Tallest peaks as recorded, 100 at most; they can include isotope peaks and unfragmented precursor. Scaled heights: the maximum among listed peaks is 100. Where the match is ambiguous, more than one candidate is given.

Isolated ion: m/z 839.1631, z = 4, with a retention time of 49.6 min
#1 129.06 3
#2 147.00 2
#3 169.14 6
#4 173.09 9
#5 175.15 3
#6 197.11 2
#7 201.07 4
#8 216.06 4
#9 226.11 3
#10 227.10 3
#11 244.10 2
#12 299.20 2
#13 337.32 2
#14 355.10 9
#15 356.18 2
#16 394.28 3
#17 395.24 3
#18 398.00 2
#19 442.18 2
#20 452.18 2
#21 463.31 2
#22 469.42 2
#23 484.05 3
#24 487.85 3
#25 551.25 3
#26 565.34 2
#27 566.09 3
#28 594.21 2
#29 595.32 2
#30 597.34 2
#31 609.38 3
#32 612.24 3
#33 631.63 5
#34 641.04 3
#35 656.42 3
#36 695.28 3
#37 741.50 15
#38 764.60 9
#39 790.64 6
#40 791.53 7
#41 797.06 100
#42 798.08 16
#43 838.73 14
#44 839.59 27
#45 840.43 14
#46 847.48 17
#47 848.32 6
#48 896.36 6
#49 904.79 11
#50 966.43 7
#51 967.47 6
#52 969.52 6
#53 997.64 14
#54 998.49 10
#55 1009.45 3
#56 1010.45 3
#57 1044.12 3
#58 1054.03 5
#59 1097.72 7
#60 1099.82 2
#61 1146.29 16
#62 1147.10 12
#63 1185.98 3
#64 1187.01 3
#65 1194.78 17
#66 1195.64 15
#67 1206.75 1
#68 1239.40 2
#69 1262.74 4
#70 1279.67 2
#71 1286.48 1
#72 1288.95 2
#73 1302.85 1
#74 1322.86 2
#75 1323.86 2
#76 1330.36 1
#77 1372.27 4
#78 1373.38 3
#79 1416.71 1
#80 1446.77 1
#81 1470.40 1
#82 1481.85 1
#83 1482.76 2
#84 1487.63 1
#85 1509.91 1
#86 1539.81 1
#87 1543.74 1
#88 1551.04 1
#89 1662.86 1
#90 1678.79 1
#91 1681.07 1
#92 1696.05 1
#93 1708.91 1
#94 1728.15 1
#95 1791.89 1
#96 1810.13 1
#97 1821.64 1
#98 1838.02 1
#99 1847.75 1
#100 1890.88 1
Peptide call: SLSQPVPAGEPPSLGENPDGLSQEQLEHRER (prob. 99%)
Modified residues: none; Monoisotopic mass: 3352.6284 Da; Precursor error: -1.5 ppm; Bond coverage: 13 of 30; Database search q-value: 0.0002; Measured neutral mass: 3352.623 Da; Order taken from the database: S1-L2, S3-V6, P7-E10, G15-E16, P18-D19, G20-L21, S22-E27, H28-E30
Peak identities:
m/z 797.06: y21³⁺
m/z 847.48: y14²⁺
m/z 1194.78: y21²⁺
m/z 1146.29: y20²⁺
m/z 741.50: y12²⁺
m/z 997.64: y17²⁺
m/z 904.79: y15²⁺
m/z 173.09: a2
m/z 764.60: y20³⁺
m/z 1097.72: y19²⁺
m/z 966.43: b10
m/z 1054.03: y18²⁺
m/z 201.07: b2
m/z 656.42: y10²⁺
m/z 175.15: y1
m/z 612.24: b6
m/z 299.20: y4²⁺

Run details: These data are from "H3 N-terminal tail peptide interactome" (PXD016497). The sample was prepared from Xenopus laevis. The sample: material: egg extract; extract: biotinylated H3.3 N-terminal tail peptide pull-down, streptavidin beads. The enzyme used for digestion was trypsin. Instrument and fragmentation method: Orbitrap Fusion, HCD. Fragment tolerance: 0.5 m/z.